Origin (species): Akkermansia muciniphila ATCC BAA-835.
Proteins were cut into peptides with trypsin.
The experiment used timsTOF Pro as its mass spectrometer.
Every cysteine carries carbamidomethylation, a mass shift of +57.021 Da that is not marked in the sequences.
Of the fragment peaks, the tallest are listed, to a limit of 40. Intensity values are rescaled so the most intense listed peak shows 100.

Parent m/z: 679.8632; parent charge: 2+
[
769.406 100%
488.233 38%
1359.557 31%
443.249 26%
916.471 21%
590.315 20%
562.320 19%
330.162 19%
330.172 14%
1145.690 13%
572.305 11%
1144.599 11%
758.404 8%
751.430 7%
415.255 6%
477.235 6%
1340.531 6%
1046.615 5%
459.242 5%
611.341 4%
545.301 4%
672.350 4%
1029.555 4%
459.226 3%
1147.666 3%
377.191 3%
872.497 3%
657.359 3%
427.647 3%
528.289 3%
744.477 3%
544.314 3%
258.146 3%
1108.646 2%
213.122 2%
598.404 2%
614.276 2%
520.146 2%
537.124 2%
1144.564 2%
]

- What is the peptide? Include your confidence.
  TLDLFPAIPDEK, 99%

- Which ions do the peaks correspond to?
  258.146 is y2-H2O, 330.162 is b3, 415.255 is a4, 443.249 is b4, 488.233 is y4, 562.320 is a5, 572.305 is b5-H2O, 590.315 is b5, 672.350 is y6, 758.404 is b7, 769.406 is y7, 916.471 is y8, 1029.555 is y9

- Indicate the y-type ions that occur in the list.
  y4, y6, y7, y8 and y9.

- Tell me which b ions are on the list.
  b3, b4, b5 and b7.